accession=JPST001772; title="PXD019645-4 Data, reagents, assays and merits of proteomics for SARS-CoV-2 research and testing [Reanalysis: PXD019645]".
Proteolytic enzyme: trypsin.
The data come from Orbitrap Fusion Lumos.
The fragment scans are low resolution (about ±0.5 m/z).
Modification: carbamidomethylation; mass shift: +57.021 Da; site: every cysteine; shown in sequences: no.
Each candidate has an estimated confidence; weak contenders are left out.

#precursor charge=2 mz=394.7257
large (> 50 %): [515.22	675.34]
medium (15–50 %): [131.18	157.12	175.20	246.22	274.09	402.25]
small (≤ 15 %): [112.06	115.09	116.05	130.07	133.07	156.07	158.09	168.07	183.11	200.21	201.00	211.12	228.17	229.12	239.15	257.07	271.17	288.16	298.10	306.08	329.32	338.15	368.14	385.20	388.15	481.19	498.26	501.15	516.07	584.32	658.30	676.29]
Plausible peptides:
  ICAIGVR (65%)
  CLGGLLR (15%)
  other (20%)
Different peptides fit this precursor.
Precursor neutral mass: 787.437 Da
Ions assigned (first sequence): 675.34 y6; 515.22 y5 or b5; 175.20 y1; 246.22 a2; 157.12 y1-18; 274.09 b2 or y2; 257.07 y2-17 or b2-17; 658.30 y6-17; 498.26 y5-17; 338.15 y6^2; 676.29 y6 M+1